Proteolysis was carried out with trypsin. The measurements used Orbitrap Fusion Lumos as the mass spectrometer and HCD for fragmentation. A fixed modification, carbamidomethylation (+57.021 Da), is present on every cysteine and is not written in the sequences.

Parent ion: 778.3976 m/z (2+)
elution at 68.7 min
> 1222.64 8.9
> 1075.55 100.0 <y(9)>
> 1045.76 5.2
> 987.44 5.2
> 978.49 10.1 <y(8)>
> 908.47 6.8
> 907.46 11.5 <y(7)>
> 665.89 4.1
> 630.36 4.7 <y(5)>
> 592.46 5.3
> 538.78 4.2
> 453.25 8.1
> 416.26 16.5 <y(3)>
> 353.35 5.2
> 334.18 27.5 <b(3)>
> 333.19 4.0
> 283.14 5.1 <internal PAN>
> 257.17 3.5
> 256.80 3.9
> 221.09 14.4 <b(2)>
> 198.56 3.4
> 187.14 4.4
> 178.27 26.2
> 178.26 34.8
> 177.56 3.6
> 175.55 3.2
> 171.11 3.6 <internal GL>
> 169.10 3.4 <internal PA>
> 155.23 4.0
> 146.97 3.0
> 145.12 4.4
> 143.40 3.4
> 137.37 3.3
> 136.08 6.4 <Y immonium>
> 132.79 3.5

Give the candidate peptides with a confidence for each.
YGLFPANYVDLRQ (confident)

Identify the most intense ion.
At m/z 1075.55: y(9), corresponding to the last 9 residues (PANYVDLRQ), charge 1+.